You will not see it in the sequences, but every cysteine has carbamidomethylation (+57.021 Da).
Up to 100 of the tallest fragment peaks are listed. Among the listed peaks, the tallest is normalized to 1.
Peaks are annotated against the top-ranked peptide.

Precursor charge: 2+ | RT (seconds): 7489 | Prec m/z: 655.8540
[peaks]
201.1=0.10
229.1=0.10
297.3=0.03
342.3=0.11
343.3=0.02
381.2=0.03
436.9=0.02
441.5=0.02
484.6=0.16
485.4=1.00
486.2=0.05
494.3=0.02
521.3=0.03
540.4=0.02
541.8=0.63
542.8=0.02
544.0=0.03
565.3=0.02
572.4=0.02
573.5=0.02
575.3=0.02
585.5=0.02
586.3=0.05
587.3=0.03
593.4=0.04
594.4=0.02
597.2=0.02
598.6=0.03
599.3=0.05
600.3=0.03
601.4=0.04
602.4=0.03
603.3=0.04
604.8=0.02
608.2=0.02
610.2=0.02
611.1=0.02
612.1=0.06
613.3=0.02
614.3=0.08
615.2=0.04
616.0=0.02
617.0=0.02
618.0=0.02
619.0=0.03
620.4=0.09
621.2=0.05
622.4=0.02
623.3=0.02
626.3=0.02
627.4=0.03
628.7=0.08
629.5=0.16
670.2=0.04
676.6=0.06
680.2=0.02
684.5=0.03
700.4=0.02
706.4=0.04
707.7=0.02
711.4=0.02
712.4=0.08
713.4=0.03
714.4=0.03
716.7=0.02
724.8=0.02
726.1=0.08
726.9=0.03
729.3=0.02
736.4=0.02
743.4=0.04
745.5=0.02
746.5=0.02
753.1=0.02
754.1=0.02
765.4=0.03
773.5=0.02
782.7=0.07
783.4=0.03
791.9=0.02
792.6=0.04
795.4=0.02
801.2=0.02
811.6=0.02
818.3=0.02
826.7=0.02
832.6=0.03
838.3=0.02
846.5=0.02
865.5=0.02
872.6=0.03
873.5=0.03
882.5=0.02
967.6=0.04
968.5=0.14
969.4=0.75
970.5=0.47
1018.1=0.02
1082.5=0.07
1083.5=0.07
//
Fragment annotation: 201.1 a(2), 229.1 b(2), 342.3 b(3), 485.4 y(8)(2+), 541.8 y(9)(2+), 712.4 y(6) or b(6), 969.4 y(8), 970.5 y(8) iso1
Ranking: {"DILPCLDGYLK(+4.03)": 0.98}
Mods: a SILAC label on K11
Molecular formula: C59H91[2H]4N13O18S
Mass error: +3.4 ppm
Explained intensity: 50%
Bonds covered: 2 of 10
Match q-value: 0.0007
Species: Homo sapiens

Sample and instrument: Sample: Homo sapiens. Protease used: trypsin. Spectra were recorded on LTQ Orbitrap Velos using CID fragmentation. Fragments were measured at unit resolution, so match them within 0.5 m/z.